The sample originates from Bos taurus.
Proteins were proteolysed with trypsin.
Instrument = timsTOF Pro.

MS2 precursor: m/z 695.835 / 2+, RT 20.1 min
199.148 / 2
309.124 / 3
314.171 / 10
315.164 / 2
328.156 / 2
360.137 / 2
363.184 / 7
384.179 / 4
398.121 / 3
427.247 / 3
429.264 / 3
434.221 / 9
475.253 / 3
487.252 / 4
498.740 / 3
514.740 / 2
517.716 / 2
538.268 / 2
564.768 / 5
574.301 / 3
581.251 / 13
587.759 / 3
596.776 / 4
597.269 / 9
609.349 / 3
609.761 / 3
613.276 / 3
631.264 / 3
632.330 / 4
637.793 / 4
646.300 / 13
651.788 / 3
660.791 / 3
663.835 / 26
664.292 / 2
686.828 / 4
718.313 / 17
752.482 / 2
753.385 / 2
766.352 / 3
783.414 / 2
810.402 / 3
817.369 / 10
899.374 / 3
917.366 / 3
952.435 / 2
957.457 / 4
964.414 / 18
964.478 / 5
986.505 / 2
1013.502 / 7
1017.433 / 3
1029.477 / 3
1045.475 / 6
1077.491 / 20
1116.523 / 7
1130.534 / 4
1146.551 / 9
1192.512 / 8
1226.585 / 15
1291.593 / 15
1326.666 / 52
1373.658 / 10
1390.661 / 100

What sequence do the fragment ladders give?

The neutral mass is 1389.655 Da for the 2+ precursor at m/z 695.835.

y-ion ladder, read starting at the C-terminus, from H2O plus a proton (19.018):
y ion 363.184: +344.166 = residues not identified by this step
y ion 434.221: +71.037 = A
y ion 581.251: +147.030 = M(+15.99)
y ion 718.313: +137.062 = H
y ion 817.369: +99.056 = V
y ion 964.414: +147.045 = M(+15.99)
y ion 1077.491: +113.077 = L/I
y ion 1192.512: +115.021 = D
y ion 1291.593: +99.081 = V
Mass difference, last y ion to MH+: 99.07 = V

b-ion series, N-terminus onward, starting at 1.007 (a proton):
b2 199.148: +198.141 = a mass that would fit V + V
b3 314.171: +115.023 = D
b4 427.247: +113.076 = L/I
b5 574.301: +147.054 = M(+15.99)
b ion 957.457: +383.156 = residues not identified by this step

These singly charged ions give only part of the sequence: VVDLM(+15.99)VHM(+15.99)A[344.166 Da]. Mass does not tell L from I, so L stands for either.

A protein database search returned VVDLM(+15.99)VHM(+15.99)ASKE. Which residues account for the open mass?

344.166 = SKE (calculated 344.170)
Its calculated mass is 1389.663 Da, and the precursor gives 1389.655.

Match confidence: 0.99
Assignments: 363.184 (y3) | 434.221 (y4) | 581.251 (y5) | 718.313 (y6) | 817.369 (y7) | 964.414 (y8) | 1077.491 (y9) | 1192.512 (y10) | 596.776 (y10^2+) | 1291.593 (y11) | 646.300 (y11^2+) | 199.148 (b2) | 314.171 (b3) | 427.247 (b4) | 574.301 (b5) | 810.402 (b7) | 957.457 (b8) | 514.740 (b9^2+) | 753.385 (y7-64) | 1013.502 (y9-64) | 564.768 (y10-64^2+) | 587.759 (y10-18^2+) | 637.793 (y11-17^2+) | 964.478 (b9-64) | 1226.585 (b11-17) | 663.835 (precursor-64^2+) | 686.828 (precursor-18^2+) | 1390.661 (precursor)